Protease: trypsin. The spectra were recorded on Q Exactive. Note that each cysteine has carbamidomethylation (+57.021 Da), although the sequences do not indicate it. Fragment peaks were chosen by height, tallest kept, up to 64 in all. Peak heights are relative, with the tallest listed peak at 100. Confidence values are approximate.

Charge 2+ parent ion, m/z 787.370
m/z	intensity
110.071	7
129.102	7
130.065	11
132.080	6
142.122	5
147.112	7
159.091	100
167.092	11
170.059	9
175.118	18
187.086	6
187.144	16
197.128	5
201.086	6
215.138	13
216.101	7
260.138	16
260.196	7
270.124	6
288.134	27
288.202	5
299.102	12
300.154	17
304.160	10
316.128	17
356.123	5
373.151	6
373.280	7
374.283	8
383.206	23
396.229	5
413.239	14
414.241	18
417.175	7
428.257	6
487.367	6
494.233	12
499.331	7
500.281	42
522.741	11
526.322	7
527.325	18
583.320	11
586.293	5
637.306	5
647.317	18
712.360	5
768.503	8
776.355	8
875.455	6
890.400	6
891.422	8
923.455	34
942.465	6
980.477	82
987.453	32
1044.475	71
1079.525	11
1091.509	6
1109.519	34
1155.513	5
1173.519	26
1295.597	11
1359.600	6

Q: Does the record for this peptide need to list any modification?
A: Yes, specifically oxidation on M9.

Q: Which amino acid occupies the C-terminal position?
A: Residue: arginine (R).

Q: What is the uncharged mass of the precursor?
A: Take the m/z, subtract 1.00728, multiply what remains by 2, and you get 1572.725 Da.

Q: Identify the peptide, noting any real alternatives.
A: ITWEGPNEM[Oxidation]PVER
Chance of being right: 0.99

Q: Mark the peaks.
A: 159.091 is imm W | 175.118 is y1 | 187.144 is a2 | 197.128 is b2-H2O | 215.138 is b2 | 260.138 is internal TW-CO | 270.124 is internal TW-H2O | 288.134 is internal TW | 304.160 is y2 | 316.128 is internal WE | 373.151 is internal WEG | 383.206 is b3-H2O | 417.175 is internal TWE | 494.233 is y8++ | 500.281 is y4 | 522.741 is y9++ | 583.320 is y5-CH4SO | 647.317 is y5 | 712.360 is y6-CH4SO | 776.355 is y6 | 890.400 is y7 | 923.455 is y8-CH4SO | 980.477 is y9-CH4SO | 987.453 is y8 | 1044.475 is y9 | 1109.519 is y10-CH4SO | 1155.513 is y10-H2O | 1173.519 is y10 | 1295.597 is y11-CH4SO | 1359.600 is y11